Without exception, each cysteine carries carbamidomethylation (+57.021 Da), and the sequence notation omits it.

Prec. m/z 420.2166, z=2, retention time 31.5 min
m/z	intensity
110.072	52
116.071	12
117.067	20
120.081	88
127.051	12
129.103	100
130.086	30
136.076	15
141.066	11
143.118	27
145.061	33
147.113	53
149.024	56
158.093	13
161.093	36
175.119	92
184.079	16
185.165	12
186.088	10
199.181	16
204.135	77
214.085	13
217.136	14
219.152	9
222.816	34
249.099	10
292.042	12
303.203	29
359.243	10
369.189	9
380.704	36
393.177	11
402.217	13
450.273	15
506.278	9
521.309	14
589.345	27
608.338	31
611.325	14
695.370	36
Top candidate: (carb)-TSSAFVGK
Match confidence: secure, 99%
Other candidates: none
Calculated monoisotopic mass: 838.4185 Da | Precursor error: +0.2 ppm | Bonds covered: 7 of 7 | Protein match: 26S proteasome non-ATPase regulatory subunit 1 (PSMD1, Q99460) | Order not shown by the fragments: none
Peak identities:
ion	m/z
a1	117.067
Imm-F	120.081
y1-H2O	129.103
y1-NH3	130.086
b1	145.061
y1	147.113
y2	204.135
b2-H2O	214.085
y3	303.203
int SSAF	393.177
y4	450.273
y5	521.309
y6	608.338
y7	695.370

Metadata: organism=Homo sapiens. The sample: material: liver tissue; method: LC-MS/MS, Q Exactive HF. Protease for the digest: trypsin. Fragmentation method: HCD.